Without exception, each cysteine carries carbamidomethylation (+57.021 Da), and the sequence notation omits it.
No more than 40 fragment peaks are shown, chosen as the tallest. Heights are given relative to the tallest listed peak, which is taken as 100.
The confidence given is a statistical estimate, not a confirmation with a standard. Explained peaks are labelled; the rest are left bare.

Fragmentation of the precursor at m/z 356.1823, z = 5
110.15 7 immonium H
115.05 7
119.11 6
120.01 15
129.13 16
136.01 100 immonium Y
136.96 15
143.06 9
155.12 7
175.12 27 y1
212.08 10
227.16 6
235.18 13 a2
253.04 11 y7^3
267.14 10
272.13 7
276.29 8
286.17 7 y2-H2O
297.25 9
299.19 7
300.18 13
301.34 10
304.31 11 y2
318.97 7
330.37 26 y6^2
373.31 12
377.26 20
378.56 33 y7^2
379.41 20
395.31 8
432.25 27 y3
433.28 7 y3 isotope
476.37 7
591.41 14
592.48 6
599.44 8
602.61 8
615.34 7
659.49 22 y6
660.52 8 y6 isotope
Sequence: VYYHHTGYPGGIKER
Confidence: fairly confident
PTMs: none | Theoretical neutral mass: 1775.8744 Da | Matched intensity: 52% | Neutral mass: 1775.875 Da | Order not fixed by the main ion series: V1-Y8, G10-I12

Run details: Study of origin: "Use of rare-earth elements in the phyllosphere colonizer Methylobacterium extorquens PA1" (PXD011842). Species: Methylorubrum extorquens PA1. Conditions of this sample: strain: PA1; material: bacterial cells. Cleaved with trypsin. Mass spectrometer: Orbitrap Fusion. Fragmentation method: HCD. Fragment masses are of low resolution, good to about 0.5 m/z.